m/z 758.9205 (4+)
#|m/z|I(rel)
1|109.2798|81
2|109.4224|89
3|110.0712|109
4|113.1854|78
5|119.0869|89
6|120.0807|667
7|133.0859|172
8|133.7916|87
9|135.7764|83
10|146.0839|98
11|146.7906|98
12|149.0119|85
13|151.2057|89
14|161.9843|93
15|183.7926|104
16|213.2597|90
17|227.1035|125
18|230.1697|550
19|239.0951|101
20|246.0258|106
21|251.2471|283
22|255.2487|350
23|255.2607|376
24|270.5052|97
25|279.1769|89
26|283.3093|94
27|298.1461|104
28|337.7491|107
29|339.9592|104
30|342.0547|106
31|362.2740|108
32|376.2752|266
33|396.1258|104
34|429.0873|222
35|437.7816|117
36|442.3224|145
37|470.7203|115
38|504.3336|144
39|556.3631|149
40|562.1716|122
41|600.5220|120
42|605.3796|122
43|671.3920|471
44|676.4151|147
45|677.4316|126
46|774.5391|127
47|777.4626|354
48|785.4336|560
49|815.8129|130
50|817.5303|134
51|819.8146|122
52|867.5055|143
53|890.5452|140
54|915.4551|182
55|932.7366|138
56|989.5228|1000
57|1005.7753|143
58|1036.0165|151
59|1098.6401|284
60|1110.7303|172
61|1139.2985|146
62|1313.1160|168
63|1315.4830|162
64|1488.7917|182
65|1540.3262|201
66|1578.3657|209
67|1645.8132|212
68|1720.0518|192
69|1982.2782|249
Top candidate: [TMT6plex]-VINDNFGIVEGLM[Oxidation]STVHAITATQK[TMT6plex]
Confidence: firm
Modifications: a TMT 6/10/11-plex tag on the N-terminus, oxidation on M13 and a TMT 6/10/11-plex tag on K24
Matched intensity: 40%
Bond coverage: 12 of 23
Protein: Glyceraldehyde-3-phosphate dehydrogenase (A0A3Q2G876)
Location: 161-184
Species: Cyprinodon variegatus
Neutral mass: 3031.653 Da
Peak identities: 110.0712 (imm H), 120.0807 (imm F), 230.1697 (intact tag), 376.2752 (y1), 442.3224 (b2), 504.3336 (y2), 556.3631 (b3), 605.3796 (y3), 671.3920 (b4), 676.4151 (y4), 777.4626 (y5), 785.4336 (b5), 890.5452 (y6), 989.5228 (b7), 1098.6401 (y8)

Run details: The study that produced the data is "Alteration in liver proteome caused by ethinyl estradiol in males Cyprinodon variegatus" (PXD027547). Material from Cyprinodon variegatus was analysed. Conditions of this sample: run type: fraction series; material: liver; sex: male; TMT mix: 5 ethinyl estradiol 100 ng/L pools and 5 solvent control (DMSO) pools; time: 7 days exposure. Protease used: trypsin. Analysis was carried out on LTQ Orbitrap Elite.